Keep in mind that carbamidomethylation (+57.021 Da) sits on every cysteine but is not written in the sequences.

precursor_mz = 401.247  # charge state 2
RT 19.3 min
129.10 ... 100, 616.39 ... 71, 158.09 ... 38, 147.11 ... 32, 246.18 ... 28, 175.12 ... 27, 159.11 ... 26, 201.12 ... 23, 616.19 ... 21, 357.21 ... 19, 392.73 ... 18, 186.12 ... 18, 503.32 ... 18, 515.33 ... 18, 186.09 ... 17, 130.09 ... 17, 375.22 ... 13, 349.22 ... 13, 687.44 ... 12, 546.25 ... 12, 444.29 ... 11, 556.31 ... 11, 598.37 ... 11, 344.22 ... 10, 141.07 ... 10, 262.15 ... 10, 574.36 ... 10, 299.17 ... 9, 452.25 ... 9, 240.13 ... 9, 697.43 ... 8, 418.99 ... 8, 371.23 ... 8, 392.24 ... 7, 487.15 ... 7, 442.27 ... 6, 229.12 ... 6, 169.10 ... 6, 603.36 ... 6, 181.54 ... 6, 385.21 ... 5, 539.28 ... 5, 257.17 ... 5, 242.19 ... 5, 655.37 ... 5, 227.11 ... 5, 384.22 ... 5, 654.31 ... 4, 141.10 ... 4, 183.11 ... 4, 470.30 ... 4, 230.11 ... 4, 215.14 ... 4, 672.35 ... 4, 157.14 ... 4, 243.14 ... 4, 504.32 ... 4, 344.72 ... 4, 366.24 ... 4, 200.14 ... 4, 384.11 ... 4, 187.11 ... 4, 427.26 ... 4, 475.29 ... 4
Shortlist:
- NALKLDK [95%]
PTMs: none | Molecular formula: C35H64N10O11 | Intensity explained: 49% | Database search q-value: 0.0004 | From protein: N-alpha-acetyltransferase 16, NatA auxiliary subunit (NAA16, Q6N069) | Residues: 105-111 | Organism: Homo sapiens | Precursor neutral mass: 800.479 Da
Peak assignments: y1-H2O at 129.10, y5 at 616.39, a2 at 158.09, y1 at 147.11, y3-H2O at 357.21, parent-NH3²⁺ at 392.73, y4 at 503.32, b2 at 186.09, y1-NH3 at 130.09, y3 at 375.22, y6 at 687.44, y6²⁺ at 344.22, b3 at 299.17, parent-H2O²⁺ at 392.24, b6 at 655.37, int(LKLD) at 470.30, b4 at 427.26

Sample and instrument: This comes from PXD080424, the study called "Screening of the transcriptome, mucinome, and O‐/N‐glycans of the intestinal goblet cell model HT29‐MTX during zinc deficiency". Derived from Homo sapiens. Protease used: trypsin. Acquisition: HCD on Orbitrap Eclipse.